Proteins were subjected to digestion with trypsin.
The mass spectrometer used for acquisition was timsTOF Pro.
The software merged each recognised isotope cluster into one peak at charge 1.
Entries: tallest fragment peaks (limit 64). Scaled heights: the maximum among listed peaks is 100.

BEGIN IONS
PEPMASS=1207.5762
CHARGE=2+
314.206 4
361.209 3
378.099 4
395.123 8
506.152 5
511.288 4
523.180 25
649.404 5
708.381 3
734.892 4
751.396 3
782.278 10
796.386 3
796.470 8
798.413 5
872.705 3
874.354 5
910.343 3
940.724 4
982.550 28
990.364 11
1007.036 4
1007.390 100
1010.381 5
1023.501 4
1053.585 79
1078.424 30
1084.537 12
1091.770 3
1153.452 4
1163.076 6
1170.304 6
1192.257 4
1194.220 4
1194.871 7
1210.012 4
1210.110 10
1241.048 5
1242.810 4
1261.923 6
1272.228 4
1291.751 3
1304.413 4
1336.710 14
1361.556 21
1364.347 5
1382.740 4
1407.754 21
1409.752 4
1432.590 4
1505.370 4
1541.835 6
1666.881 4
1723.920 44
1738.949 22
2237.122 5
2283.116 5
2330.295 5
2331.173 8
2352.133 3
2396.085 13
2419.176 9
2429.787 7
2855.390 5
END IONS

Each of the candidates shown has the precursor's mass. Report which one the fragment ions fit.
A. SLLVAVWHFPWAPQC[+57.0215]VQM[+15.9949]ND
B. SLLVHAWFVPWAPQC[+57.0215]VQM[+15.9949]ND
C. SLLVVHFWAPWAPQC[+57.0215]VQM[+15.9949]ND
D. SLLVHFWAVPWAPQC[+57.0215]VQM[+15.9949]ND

It's C: SLLVVHFWAPWAPQC[+57.0215]VQM[+15.9949]ND.

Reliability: near certain
Peaks accounted for:
  314.21 b(3)
  378.10 y(3)-NH3
  395.12 y(3)
  506.15 y(4)-NH3
  523.18 y(4)
  649.40 b(6)
  782.28 y(6)
  796.47 b(7)
  910.34 y(7)
  982.55 b(8)
  990.36 y(8)-NH3
  1007.39 y(8)
  1053.59 b(9)
  1078.42 y(9)
  1336.71 b(11)
  1361.56 y(11)
  1407.75 b(12)
  1432.59 y(12)